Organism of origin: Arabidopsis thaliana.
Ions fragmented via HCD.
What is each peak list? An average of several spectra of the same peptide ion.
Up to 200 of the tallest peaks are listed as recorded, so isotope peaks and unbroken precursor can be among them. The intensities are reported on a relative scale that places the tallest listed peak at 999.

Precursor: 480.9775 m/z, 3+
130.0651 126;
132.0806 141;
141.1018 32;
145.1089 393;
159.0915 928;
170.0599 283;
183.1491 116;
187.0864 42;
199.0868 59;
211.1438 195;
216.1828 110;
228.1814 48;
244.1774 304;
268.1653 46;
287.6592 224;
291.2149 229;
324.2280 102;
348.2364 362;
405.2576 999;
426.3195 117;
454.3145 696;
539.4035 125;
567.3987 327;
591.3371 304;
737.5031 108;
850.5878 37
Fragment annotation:
291.2149,y1 +K(+144.10)
348.2364,y2 +G
405.2576,y3 +G
591.3371,y4 +W
244.1774,b1 +(+144.10)-V
454.3145,b3 +PL
567.3987,b4 +I
737.5031,b6 +LG
850.5878,b7 +I
287.6592,y4-NH3++
216.1828,a1
426.3195,a3
539.4035,a4
183.1491,int PL-CO
211.1438,int PL
324.2280,int PLI
159.0915,W immonium
145.1089,intact tag
Proposed peptides: {"(+144.10)-VPLILGIWGGK(+144.10)": 0.99}
Modifications: an iTRAQ 4-plex tag on the N-terminus and an iTRAQ 4-plex tag on K11 | Intensity explained: 88% | Bonds covered: 8 of 10 | Residues the ladder does not order: P2-L3, L5-G6